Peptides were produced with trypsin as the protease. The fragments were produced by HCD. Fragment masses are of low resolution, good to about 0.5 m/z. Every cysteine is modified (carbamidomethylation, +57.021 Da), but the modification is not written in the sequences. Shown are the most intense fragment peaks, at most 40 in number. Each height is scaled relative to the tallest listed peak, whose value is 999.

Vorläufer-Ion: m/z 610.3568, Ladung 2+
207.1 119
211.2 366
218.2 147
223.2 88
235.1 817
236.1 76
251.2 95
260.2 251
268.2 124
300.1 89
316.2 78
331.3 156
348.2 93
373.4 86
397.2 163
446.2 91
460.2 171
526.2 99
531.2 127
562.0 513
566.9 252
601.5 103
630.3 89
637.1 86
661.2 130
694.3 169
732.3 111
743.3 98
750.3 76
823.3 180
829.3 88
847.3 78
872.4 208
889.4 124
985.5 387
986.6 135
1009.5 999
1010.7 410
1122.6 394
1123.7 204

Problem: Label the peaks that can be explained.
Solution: a2 = 207.1; y2 = 218.2; b2 = 235.1; y6^2 = 316.2; y3 = 331.3; b3 = 348.2; y4 = 446.2; y10^2 = 562.0; p-H2O^2 = 601.5; y6 = 630.3; b6 = 661.2; y7 = 743.3; y8 = 872.4; b8 = 889.4; y9 = 985.5; y9+i = 986.6; y10 = 1122.6; y10+i = 1123.7

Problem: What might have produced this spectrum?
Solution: PHLELALDLAK
Match confidence: 99%

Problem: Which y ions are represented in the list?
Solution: y2, y3, y4, y6, y7, y8, y9 and y10.

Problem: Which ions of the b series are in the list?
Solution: b2, b3, b6 and b8.